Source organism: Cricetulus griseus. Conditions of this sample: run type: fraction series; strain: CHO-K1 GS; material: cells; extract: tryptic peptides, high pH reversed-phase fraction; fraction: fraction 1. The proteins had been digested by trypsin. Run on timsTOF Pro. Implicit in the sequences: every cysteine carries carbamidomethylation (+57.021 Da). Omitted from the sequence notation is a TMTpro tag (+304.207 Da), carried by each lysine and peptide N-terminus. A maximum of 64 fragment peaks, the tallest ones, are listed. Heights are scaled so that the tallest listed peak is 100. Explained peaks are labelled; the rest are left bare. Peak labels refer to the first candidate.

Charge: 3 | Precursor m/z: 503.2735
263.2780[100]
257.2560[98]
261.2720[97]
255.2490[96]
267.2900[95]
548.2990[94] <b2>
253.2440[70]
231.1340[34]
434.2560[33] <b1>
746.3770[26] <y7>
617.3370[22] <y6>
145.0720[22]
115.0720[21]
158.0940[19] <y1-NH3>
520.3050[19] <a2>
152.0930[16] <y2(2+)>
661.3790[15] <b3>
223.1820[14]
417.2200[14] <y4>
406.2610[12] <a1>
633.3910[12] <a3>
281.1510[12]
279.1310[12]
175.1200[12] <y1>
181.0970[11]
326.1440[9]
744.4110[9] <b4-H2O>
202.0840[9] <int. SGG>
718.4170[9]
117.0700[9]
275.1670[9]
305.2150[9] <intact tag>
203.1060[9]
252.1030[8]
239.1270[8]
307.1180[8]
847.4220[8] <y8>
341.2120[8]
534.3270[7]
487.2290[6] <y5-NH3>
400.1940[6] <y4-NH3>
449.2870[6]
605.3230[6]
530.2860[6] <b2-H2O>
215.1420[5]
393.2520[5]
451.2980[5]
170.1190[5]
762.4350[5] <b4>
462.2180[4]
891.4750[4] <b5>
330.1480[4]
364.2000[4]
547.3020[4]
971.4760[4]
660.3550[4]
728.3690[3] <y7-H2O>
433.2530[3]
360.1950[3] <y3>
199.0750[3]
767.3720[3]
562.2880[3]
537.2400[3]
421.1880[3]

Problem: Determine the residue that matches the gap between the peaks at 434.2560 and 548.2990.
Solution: With a residue mass of 114.0429, asparagine (N) matches the gap of 114.0430.

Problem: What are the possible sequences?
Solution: {"ENLTELSGGQR": "99%"}